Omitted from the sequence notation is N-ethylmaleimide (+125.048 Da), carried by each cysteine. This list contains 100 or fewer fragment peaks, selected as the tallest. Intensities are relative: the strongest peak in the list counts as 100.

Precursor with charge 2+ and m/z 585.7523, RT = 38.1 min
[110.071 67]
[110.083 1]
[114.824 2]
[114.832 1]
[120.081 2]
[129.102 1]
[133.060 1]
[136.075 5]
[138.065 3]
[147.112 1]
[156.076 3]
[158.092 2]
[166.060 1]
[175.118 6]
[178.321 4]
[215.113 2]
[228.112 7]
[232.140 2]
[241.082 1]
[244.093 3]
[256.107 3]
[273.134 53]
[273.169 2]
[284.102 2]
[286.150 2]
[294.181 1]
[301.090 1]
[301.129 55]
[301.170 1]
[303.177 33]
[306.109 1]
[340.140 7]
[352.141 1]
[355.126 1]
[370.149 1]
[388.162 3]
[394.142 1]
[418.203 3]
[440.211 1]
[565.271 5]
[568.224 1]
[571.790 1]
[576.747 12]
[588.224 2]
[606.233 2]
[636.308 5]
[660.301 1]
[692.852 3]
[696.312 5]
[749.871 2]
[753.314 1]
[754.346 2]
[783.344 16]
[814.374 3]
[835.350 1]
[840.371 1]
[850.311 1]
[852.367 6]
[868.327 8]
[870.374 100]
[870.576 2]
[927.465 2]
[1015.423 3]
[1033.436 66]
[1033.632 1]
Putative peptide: HYSSMFDAGR, confident
Elemental formula: C50H71N15O16S
Calculated monoisotopic mass: 1169.4924 Da
Cleavages seen: 9 of 9
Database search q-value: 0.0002
Measured neutral mass: 1169.490 Da
Peptide ends: one end was not made by the enzyme
Fragment ions:
ion	m/z
imm. H	110.07
imm. F	120.08
imm. Y	136.08
y1-NH3	158.09
y1	175.12
y2-NH3	215.11
y2	232.14
int. DAG	244.09
a2	273.13
y3-NH3	286.15
b2	301.13
y3	303.18
int. SSM	306.11
b3-H2O	370.15
b3	388.16
int. MFD	394.14
y4	418.20
y5	565.27
precursor-H2O++	576.75
b5-H2O	588.22
b5	606.23
y6	696.31
y7	783.34
b7-H2O	850.31
y8-H2O	852.37
b7	868.33
y8	870.37
y9-H2O	1015.42
y9	1033.44

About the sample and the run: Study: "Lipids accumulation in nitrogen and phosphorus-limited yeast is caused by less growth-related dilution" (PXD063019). The study's record names Yarrowia lipolytica and Rhodotorula toruloides. The sample: strain: IFO0880; material: cells; method: label-free data-dependent acquisition, Orbitrap Fusion Lumos. Protease for the digest: trypsin. Fragmented by HCD.